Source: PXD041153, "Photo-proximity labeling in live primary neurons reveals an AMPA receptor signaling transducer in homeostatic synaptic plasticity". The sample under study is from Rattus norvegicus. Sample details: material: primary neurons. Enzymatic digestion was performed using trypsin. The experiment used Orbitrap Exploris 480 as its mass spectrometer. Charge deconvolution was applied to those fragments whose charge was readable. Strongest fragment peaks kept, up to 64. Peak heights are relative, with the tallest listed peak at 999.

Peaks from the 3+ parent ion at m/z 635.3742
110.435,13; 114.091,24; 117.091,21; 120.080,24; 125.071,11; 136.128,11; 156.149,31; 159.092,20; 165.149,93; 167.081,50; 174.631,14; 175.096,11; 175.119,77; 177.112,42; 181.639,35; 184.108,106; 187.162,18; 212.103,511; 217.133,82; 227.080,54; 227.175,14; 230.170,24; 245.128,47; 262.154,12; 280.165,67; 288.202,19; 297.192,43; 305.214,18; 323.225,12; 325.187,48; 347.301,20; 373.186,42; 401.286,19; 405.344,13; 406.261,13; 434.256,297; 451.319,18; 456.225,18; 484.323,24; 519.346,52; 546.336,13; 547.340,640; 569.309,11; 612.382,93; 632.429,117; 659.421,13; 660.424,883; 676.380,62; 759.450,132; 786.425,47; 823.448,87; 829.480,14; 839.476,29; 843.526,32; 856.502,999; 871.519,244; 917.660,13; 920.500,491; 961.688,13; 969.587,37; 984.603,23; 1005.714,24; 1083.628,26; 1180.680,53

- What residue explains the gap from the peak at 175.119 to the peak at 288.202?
  The spacing comes out at 113.083. That corresponds to leucine or isoleucine (L/I), residue mass 113.084.

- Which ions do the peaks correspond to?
  175.12: y1 +R; 288.20: y2 +L; 401.29: y3 +L; 676.38: y5 +QM[Oxidation]; 823.45: y6 +F; 920.50: y7 +P; 434.26: b1 +[TMTpro]-E; 547.34: b2 +L; 660.42: b3 +I; 871.52: b5 +PN; 984.60: b6 +I; 484.32: y4-CH4SO; 612.38: y5-CH4SO; 759.45: y6-CH4SO; 856.50: y7-CH4SO; 969.59: y8-CH4SO; 1083.63: y9-CH4SO; 1180.68: y10-CH4SO; 406.26: a1; 519.35: a2; 632.43: a3; 843.53: a5; 184.11: int PN-CO; 212.10: int PN; 217.13: int PF-CO; 227.18: int LI; 245.13: int PF; 325.19: int IPN; 373.19: int PFQ; 569.31: int PNIPF; 120.08: Imm-F; 305.21: cleaved tag

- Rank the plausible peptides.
  [TMTpro]-ELIPNIPFQM[Oxidation]LLR
Estimated confidence: near certain
Could also be: none in contention

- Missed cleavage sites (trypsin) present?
  No.